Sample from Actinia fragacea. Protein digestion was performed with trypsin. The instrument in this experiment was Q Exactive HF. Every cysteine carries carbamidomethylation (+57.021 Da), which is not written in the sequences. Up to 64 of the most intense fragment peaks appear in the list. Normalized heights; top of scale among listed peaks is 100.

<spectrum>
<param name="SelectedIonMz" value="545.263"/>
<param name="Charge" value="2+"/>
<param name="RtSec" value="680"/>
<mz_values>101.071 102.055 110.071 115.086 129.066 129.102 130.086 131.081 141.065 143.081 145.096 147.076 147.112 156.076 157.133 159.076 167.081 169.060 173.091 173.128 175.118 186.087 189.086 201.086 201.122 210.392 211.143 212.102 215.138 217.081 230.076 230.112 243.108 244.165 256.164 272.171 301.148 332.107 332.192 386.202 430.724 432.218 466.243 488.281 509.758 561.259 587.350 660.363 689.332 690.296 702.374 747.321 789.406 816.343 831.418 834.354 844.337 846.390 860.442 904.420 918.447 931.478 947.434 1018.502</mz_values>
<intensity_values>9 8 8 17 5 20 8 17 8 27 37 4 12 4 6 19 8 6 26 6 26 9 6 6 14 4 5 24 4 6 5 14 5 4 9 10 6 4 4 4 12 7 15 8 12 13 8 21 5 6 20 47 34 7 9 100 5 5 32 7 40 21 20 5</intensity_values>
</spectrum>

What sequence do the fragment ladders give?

Precursor: m/z 545.263; charge: 2+; neutral mass: 1088.511 Da.

In the y series, reading runs from the C-terminus and begins at water plus a proton (19.018):
y1 175.118: +156.100 = R
y3 432.218: +257.100 = tentatively A + W, or C(+57.02) + P, or E + Q, order unknown
y4 561.259: +129.041 = E
y5 690.296: +129.037 = E
y6 747.321: +57.025 = G
y7 834.354: +87.033 = S
y8 947.434: +113.080 = L/I
From the last y ion to the whole peptide (MH+): 142.08 = perhaps A + A

The b series goes from the N-terminus, and its starting value is a proton (1.007):
b2 143.081: +142.074 = perhaps A + A
b3 256.164: +113.083 = L/I

Combined: {142.074}LSGEE{257.100}R. These steps give only the mass of each gap. L is written for L/I.

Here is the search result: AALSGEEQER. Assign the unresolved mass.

142.074 = AA (calculated 142.074)
257.100 = QE (calculated 257.101)
Peptide mass: 1088.510 Da (calculated).

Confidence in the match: near certain
Explained peaks:
imm. Q	101.07
imm. E	102.06
a2	115.09
b2	143.08
y1	175.12
b3	256.16
y3	432.22
y4	561.26
y5	690.30
y6	747.32
y7-H2O	816.34
y7	834.35
y8	947.43
Looks chimeric with: ASAAEDELKR/2 at m/z 545.28, with b2 159.08, b3 230.11, b4 301.15, y5 660.36, y6 789.41, y7 860.44, y8 931.48